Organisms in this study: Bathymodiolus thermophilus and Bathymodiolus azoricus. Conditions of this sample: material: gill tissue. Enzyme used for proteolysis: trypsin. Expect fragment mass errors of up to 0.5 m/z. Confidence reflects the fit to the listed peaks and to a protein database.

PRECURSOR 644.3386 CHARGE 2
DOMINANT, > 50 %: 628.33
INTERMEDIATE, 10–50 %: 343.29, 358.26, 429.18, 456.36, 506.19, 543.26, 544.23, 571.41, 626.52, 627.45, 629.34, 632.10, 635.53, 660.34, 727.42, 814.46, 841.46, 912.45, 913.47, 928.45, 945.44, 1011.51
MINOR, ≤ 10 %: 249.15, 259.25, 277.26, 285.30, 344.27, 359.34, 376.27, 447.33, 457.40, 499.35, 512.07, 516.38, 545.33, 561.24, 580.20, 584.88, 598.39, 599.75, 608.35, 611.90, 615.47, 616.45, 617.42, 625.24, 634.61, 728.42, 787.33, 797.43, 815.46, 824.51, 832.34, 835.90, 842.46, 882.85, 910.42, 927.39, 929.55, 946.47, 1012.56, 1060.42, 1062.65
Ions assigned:
343.29,y3
456.36,y4
571.41,y5
628.33,y6
727.42,y7
841.46,y8
912.45,y9
1011.51,y10
506.19,y10++
277.26,b2
376.27,b3
447.33,b4
561.24,b5
660.34,b6
832.34,b8
945.44,b9
824.51,y8-NH3
259.25,b2-H2O
358.26,b3-H2O
429.18,b4-H2O
543.26,b5-H2O
544.23,b5-NH3
814.46,b8-H2O
927.39,b9-H2O
928.45,b9-NH3
249.15,a2
635.53,p-H2O++
359.34,b3-H2O M+1
457.40,y4 M+1
545.33,b5-NH3 M+1
629.34,y6 M+1
728.42,y7 M+1
842.46,y8 M+1
913.47,y9 M+1
929.55,b9-NH3 M+1
946.47,b9 M+1
1012.56,y10 M+1
Best match: EFVANVGDLPAR
Probability correct: 0.99
Not ruled out: -
PTMs: none
Molecular formula: C57H90N16O18
Mass error: +0.6 ppm
Matched intensity: 79%
Backbone bonds with an ion: 8 of 11
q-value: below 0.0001